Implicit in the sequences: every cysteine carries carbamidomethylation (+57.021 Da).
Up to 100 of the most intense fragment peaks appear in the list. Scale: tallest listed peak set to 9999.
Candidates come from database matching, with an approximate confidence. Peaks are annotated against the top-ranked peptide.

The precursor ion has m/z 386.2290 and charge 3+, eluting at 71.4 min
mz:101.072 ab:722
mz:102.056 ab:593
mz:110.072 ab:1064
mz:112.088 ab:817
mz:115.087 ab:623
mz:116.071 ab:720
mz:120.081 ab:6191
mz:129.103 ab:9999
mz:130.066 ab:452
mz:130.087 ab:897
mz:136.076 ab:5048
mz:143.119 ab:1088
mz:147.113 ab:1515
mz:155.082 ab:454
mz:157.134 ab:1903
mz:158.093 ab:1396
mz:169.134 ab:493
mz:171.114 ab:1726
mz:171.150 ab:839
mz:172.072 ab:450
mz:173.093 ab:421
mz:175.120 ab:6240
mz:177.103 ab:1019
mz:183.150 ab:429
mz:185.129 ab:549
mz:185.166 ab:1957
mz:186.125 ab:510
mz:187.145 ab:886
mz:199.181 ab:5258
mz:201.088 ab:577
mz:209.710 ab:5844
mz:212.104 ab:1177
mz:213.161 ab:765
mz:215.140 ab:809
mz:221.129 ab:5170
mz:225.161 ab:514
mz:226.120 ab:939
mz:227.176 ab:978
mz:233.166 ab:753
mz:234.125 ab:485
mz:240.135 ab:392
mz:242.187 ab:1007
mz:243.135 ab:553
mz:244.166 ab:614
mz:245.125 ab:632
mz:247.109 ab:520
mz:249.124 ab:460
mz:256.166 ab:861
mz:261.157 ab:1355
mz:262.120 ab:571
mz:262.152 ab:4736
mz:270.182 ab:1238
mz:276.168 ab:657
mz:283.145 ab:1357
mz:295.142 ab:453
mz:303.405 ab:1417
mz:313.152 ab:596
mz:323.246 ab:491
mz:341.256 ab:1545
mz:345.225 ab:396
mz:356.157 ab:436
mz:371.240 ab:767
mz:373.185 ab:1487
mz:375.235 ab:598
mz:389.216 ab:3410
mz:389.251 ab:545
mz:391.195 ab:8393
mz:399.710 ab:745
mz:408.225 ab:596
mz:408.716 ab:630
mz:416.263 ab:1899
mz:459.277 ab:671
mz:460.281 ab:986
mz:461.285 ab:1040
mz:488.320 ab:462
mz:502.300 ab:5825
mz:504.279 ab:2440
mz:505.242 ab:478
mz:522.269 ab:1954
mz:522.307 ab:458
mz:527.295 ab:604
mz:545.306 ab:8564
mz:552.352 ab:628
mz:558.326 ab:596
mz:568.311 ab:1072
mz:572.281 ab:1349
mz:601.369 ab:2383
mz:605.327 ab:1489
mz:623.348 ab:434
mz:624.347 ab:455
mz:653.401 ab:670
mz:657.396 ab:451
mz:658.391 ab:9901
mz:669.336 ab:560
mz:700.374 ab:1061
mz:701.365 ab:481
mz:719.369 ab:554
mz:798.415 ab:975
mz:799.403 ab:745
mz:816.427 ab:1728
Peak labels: 391.195 [y3] | 175.120 [y1] | 262.152 [y2] | 504.279 [y4] | 816.427 [y7] | 341.256 [b3] | 605.327 [y5] | 373.185 [y3-H2O] | 158.093 [y1-NH3] | 242.187 [b2] | 798.415 [y7-H2O] | 112.088 [immonium R-NH3] | 399.710 [y7-H2O^2+] | 799.403 [y7-NH3] | 653.401 [b6] | 245.125 [y2-NH3] | 408.716 [y7^2+] | 552.352 [b5] | 375.235 [b7-NH3^2+] | 313.152 [int. PNT] | 102.056 [immonium E] | 719.369 [y6] | 225.161 [b2-NH3] | 323.246 [b3-H2O] | 701.365 [y6-H2O] | 295.142 [int. PNT-H2O]
Best match: IKVPNTLESR 0.99
Mods: none | Mass error: +3.5 ppm | Neutral mass: 1155.665 Da | Residues the ladder does not order: I1-K2

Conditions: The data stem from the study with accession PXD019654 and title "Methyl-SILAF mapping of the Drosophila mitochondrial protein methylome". Sample source (organism): Drosophila melanogaster. The digestion used trypsin. Peptide fragmentation: HCD.